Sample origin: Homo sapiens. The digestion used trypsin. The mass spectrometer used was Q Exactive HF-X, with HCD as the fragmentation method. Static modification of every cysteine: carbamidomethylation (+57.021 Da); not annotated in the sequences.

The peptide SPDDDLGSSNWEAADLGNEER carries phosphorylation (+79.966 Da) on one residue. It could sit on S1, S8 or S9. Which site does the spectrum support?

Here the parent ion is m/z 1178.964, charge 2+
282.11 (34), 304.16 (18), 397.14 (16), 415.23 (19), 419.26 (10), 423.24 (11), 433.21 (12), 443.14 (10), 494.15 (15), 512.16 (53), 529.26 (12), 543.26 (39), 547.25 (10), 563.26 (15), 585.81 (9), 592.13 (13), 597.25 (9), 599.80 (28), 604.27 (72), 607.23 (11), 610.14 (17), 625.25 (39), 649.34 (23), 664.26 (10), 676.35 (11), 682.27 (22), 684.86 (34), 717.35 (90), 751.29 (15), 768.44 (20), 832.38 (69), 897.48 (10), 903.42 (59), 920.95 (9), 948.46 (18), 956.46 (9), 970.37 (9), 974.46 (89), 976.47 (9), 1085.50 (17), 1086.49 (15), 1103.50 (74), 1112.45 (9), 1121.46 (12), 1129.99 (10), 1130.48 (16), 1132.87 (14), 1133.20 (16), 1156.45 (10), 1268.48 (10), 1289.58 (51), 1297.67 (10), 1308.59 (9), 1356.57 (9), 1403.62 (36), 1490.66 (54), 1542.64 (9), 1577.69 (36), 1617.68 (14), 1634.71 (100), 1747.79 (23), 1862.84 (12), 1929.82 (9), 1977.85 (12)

S1 is the modified position, so the peptide reads S[Phospho]PDDDLGSSNWEAADLGNEER. When tested against y14 at 1577.69, y15 at 1634.71 and y16 at 1747.79, the placement at S1 holds and the placement at S8 does not. A fit to y13 at 1490.66, y14 at 1577.69 and y15 at 1634.71 is obtained with S1 and not with S9.

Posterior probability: 0.99
Peaks accounted for:
mz,ion
304.16,y2
433.21,y3
547.25,y4
604.27,y5
717.35,y6
832.38,y7
903.42,y8
974.46,y9
1103.50,y10
1289.58,y11
1403.62,y12
1490.66,y13
1577.69,y14
1634.71,y15
1747.79,y16
1862.84,y17
1977.85,y18
610.14,b5
1085.50,y10-H2O
1617.68,y15-NH3
282.11,b3-H3PO4
397.14,b4-H3PO4
512.16,b5-H3PO4
592.13,b5-H2O
625.25,b6-H3PO4
682.27,b7-H3PO4
970.37,b10-H3PO4
1156.45,b11-H3PO4
443.14,int(PDDD)